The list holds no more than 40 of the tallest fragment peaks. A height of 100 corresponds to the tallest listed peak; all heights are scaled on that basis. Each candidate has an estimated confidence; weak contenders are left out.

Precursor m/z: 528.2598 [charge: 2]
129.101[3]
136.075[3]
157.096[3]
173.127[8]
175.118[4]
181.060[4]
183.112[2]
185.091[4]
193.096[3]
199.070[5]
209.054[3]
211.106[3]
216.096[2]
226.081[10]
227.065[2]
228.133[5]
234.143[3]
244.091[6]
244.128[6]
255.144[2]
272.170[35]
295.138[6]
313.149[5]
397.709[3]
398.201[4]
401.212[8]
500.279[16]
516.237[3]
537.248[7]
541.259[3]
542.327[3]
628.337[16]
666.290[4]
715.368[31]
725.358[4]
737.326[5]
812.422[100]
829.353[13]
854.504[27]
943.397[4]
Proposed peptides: {"ENPSQVEPR": 0.99}
Modified residues: none | Calculated monoisotopic mass: 1054.5043 Da | Mass error: +0.7 ppm | Explained intensity: 69% | Backbone bonds with an ion: 7 of 8 | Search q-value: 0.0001
Explained peaks: 175.118 y1 +R, 272.170 y2 +P, 401.212 y3 +E, 500.279 y4 +V, 628.337 y5 +Q, 715.368 y6 +S, 812.422 y7 +P, 244.091 b2 +EN, 255.144 y2-NH3, 397.709 y7-H2O^2, 398.201 y7-NH3^2, 226.081 b2-H2O, 227.065 b2-NH3, 216.096 a2, 313.149 a3, 157.096 int PS-CO, 185.091 int PS, 228.133 int QV, 541.259 int PSQVE

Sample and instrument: Species of origin: Arabidopsis thaliana. The sample: strain: Col-0; extract: anti-YFP co-immunoprecipitate. Digestion enzyme: trypsin. Acquisition was done on Q Exactive. Fragments with a clear isotope pattern were recalculated as singly charged ions.